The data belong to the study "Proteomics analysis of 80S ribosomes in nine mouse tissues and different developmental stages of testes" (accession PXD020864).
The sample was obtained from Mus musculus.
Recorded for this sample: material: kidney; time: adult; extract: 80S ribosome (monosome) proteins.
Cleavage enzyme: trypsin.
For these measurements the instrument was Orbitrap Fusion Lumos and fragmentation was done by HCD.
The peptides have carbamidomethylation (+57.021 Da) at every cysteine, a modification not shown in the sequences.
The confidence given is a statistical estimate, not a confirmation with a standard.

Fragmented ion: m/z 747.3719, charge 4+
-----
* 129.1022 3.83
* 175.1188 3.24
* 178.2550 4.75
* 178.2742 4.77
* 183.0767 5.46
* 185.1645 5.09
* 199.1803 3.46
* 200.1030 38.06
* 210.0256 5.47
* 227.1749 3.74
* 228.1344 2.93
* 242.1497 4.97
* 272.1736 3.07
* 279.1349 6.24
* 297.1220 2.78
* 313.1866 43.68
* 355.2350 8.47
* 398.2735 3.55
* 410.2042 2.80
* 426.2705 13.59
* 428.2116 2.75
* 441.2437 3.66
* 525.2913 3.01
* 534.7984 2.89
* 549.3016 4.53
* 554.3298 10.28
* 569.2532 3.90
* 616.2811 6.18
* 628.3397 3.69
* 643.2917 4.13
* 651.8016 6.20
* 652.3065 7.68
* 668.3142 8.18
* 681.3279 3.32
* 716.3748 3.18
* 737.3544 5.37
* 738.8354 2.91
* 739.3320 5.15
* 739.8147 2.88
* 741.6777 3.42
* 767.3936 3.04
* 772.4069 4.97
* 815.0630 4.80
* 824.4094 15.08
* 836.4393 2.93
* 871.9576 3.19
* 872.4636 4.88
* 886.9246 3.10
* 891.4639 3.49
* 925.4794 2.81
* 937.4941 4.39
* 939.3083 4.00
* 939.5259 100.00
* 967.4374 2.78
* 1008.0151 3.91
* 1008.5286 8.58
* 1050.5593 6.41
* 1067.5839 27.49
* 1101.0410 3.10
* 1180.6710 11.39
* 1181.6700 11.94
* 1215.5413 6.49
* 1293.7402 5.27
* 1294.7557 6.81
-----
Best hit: ENALVQMADGSQAQLAMSHLN[Deamidated]GHKLHGK
Probability: 40%
Observed mass: 2985.458 Da
Fragment matches: 129.1022 -> y1-H2O+ | 297.1220 -> b3-H2O+ | 410.2042 -> b4-H2O+ | 428.2116 -> b4+ | 772.4069 -> y14++ | 836.4393 -> y15++ | 871.9576 -> y16++ | 872.4636 -> y16++ isotope | 891.4639 -> y8+ | 1008.0151 -> y19++ | 1101.0410 -> y21++